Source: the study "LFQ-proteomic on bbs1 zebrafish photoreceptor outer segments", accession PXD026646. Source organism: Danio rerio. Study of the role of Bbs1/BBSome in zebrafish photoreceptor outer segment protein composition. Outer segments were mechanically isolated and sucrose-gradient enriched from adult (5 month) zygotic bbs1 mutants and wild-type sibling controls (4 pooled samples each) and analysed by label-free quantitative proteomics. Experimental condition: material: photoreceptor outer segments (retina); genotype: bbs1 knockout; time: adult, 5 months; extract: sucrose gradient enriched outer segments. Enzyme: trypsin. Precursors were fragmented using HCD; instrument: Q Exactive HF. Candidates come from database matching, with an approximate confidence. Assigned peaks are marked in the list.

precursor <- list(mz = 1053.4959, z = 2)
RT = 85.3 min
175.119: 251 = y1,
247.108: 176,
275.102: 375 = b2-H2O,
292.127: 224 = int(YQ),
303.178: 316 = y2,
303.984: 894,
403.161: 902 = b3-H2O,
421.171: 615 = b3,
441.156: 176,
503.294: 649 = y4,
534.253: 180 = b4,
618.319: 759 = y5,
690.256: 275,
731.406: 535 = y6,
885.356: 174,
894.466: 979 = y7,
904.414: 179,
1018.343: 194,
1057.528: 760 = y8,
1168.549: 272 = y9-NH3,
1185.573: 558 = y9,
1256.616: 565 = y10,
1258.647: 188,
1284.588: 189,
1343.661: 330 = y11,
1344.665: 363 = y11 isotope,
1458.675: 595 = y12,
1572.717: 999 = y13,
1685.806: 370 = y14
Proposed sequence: EYQLNDSAQYYLDSLQR [0.99]
Theoretical neutral mass: 2104.9702 Da
Precursor error: +3.4 ppm
Intensity explained: 81%
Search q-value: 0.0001
Neutral mass: 2104.977 Da